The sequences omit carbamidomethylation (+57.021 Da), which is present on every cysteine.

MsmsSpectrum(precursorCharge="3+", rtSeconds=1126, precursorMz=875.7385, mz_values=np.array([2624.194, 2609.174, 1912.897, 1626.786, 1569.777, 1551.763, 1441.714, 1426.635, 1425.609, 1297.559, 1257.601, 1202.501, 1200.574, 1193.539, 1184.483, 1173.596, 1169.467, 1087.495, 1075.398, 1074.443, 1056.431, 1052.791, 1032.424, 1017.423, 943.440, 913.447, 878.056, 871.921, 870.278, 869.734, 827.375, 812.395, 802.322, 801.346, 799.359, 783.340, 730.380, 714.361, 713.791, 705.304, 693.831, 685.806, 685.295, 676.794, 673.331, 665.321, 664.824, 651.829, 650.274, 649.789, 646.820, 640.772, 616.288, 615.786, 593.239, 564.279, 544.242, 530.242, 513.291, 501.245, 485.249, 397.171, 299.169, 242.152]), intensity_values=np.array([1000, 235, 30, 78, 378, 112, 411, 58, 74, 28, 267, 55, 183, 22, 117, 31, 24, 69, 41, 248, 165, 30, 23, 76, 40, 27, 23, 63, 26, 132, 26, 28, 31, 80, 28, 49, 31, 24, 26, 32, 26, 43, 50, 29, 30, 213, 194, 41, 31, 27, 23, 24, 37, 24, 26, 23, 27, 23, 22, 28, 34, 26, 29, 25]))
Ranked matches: unidentified
Neutral mass: 2624.194 Da

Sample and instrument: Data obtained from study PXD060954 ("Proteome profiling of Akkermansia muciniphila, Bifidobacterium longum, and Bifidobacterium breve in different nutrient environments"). Material from Akkermansia muciniphila ATCC BAA-835 was analysed. Proteolytic enzyme: trypsin. MS instrument: timsTOF Pro.